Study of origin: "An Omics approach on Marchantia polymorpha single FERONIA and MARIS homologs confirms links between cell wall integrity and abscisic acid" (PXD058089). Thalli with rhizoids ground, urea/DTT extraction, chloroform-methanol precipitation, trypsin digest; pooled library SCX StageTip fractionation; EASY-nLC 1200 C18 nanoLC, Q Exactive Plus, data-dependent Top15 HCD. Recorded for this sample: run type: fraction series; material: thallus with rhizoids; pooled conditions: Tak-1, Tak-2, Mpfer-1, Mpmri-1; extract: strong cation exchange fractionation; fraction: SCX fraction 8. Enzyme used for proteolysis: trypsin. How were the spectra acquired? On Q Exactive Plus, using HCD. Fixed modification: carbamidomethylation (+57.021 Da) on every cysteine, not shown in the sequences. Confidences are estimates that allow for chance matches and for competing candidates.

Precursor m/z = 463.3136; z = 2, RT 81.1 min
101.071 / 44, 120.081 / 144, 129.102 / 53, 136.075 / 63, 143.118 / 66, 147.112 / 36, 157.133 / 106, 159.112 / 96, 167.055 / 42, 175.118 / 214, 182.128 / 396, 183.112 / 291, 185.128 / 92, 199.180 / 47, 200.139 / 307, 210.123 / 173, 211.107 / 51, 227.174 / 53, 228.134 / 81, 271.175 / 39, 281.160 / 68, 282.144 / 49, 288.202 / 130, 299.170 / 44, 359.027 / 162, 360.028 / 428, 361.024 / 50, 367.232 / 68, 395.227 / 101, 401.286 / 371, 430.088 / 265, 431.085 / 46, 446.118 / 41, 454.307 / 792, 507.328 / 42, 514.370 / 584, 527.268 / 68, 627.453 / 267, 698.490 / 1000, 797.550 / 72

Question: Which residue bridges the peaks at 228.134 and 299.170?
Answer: The distance between the peaks is 71.036, which fits the residue mass of alanine (A), 71.037.

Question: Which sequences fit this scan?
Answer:
#1 QVALLLLR (very high, 99%)

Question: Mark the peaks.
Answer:
| m/z | ion |
|---|---|
| 101.071 | a1 |
| 157.133 | int AL-CO |
| 175.118 | y1 |
| 185.128 | int AL |
| 199.180 | int LL-CO |
| 200.139 | a2 |
| 210.123 | b2-H2O |
| 211.107 | b2-NH3 |
| 227.174 | int LL |
| 228.134 | b2 |
| 271.175 | a3 |
| 281.160 | b3-H2O |
| 282.144 | b3-NH3 |
| 288.202 | y2 |
| 299.170 | b3 |
| 395.227 | b4-NH3 |
| 401.286 | y3 |
| 454.307 | precursor-H2O^2+ |
| 507.328 | b5-H2O |
| 514.370 | y4 |
| 627.453 | y5 |
| 698.490 | y6 |

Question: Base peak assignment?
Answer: It is y6 at m/z 698.490: the last 6 residues (ALLLLR), charge 1+.

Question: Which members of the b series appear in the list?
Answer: b2 and b3.